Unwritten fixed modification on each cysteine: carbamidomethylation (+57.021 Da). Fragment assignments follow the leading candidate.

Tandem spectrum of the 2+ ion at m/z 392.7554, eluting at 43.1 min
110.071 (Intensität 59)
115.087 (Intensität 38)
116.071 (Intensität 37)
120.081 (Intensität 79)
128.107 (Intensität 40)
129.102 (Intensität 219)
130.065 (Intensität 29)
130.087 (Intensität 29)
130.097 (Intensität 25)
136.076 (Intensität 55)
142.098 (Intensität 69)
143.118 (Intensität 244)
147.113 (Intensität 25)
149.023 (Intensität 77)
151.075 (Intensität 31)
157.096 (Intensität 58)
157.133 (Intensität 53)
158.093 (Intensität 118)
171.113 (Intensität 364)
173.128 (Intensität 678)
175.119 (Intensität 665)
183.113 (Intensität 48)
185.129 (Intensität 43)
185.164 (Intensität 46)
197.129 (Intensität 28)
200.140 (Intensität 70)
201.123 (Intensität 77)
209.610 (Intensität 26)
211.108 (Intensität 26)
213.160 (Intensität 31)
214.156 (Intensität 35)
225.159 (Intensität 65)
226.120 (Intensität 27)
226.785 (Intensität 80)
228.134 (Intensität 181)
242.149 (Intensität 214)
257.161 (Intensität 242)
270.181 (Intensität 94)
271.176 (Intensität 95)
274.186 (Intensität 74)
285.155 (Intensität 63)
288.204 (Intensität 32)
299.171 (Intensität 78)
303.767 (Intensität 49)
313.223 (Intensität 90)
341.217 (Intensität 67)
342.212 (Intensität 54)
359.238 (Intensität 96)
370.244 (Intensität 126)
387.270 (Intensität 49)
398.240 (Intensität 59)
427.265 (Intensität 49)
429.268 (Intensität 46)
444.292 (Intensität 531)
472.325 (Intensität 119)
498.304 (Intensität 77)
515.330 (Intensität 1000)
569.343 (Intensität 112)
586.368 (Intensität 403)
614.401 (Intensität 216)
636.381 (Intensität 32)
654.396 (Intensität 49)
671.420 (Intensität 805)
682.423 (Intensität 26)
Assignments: 175.119 (y1 +R) | 274.186 (y2 +V) | 387.270 (y3 +L) | 444.292 (y4 +G) | 515.330 (y5 +A) | 614.401 (y6 +V) | 671.420 (y7 +G) | 171.113 (b2 +LG) | 270.181 (b3 +V) | 341.217 (b4 +A) | 398.240 (b5 +G) | 158.093 (y1-NH3) | 257.161 (y2-NH3) | 370.244 (y3-NH3) | 427.265 (y4-NH3) | 498.304 (y5-NH3) | 654.396 (y7-NH3) | 143.118 (a2) | 313.223 (a4) | 129.102 (int. GV-CO) | 157.096 (int. GV) | 185.164 (int. LV-CO) | 213.160 (int. LV) | 228.134 (int. GVA) | 242.149 (int. AGL) | 285.155 (int. GVAG)
Top candidate: LGVAGLVR - secure, 99%
PTMs: none; Molecular formula: C35H65N11O9; Intensity explained: 66%; Bond coverage: 7 of 7; Order not fixed by the main ion series: none

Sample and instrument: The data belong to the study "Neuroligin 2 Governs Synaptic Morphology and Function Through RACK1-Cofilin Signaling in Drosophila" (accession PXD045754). The biological source of the sample is Drosophila melanogaster. Conditions of this sample: extract: affinity pull-down. The sample was digested using trypsin. MS2 spectra: HCD, acquired on Q Exactive.